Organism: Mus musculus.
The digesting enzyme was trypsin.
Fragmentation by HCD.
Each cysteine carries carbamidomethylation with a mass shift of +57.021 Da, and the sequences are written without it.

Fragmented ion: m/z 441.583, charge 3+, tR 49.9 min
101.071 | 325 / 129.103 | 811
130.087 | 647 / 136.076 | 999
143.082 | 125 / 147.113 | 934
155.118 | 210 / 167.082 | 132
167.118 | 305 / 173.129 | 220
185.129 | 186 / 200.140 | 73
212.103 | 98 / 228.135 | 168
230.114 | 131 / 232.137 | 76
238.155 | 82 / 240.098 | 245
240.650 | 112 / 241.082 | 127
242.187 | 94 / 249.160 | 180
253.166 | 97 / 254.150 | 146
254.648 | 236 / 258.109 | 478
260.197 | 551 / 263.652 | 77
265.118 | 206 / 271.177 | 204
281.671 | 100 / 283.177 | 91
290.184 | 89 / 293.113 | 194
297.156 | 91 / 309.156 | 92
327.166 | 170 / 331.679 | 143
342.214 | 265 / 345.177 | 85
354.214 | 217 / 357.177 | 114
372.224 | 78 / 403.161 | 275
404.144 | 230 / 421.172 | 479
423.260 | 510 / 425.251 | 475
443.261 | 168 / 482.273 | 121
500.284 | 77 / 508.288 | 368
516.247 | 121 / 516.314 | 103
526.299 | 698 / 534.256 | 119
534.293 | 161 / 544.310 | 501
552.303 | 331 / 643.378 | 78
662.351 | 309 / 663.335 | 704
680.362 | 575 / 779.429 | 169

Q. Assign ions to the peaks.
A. 136.076 immonium Y; 147.113 y1; 129.103 y1-18; 663.335 y5-17; 526.299 b6-18; 130.087 y1-17; 680.362 y5; 260.197 y2; 423.260 y3; 544.310 b6; 421.172 internal-QEY; 258.109 internal-QE; 425.251 b5-18; 552.303 y4; 101.071 immonium Q; 662.351 y5-18; 403.161 internal-QEY-18; 342.214 b4; 240.098 internal-QE-18; 265.118 internal-EY-28; 271.177 b3; 293.113 internal-EY; 779.429 y6; 443.261 b5; 228.135 internal-VQ; 534.293 y4-18; 254.150 b3-17; 331.679 y5-18^2; 230.114 internal-QE-28; 143.082 internal-AA; 534.256 internal-QEYL; 357.177 internal-VQE; 516.314 a6; 253.166 b3-18; 242.187 y2-18; 345.177 internal-AATT; 643.378 b7; 263.652 b6-18^2; 200.140 b2

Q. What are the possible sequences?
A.
  KAAATTVQEYLK (99%)

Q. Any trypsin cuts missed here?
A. The enzyme failed to cut after K1, giving a count of 1.